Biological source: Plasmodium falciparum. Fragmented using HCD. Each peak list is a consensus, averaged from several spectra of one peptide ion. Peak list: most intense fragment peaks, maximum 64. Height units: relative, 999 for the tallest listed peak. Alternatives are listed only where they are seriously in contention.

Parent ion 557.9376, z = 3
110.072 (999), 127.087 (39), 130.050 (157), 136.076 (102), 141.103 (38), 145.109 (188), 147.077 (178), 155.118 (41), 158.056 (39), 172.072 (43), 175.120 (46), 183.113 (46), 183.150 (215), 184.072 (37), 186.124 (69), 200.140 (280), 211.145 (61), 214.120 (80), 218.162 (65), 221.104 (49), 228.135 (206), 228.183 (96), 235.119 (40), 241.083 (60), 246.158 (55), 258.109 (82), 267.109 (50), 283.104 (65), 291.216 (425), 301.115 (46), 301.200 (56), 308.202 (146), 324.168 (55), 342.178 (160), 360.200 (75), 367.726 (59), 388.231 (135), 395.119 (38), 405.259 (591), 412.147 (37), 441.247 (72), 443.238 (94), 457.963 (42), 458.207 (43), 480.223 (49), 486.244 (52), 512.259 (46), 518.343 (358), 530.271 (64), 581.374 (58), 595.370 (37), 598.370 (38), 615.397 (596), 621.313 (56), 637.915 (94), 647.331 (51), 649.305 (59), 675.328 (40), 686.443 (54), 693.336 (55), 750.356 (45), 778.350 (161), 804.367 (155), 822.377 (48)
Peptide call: (+144.10)-TNTS(+79.97)YEHPLNK(+144.10)
Assignment confidence: 0.55
Close rivals: (+144.10)-TNT(+79.97)SYEHPLNK(+144.10) 0.45
Peak labels (best match): imm(H) 110.072 | imm(Y) 136.076 | whole tag 145.109 | PL-CO internal 183.150 | LN-CO internal 200.140 | PL internal 211.145 | a1 218.162 | LN internal 228.135 | HP internal 235.119 | b1 246.158 | EH internal 267.109 | y1 291.216 | y4++ 308.202 | b2 360.200 | y2-NH3 388.231 | y2 405.259 | b3-H2O 443.238 | b7-H3PO4++ 480.223 | y3 518.343 | b4-H3PO4 530.271 | y4-NH3 598.370 | y4 615.397 | b5-H3PO4 693.336 | b6-H3PO4 822.377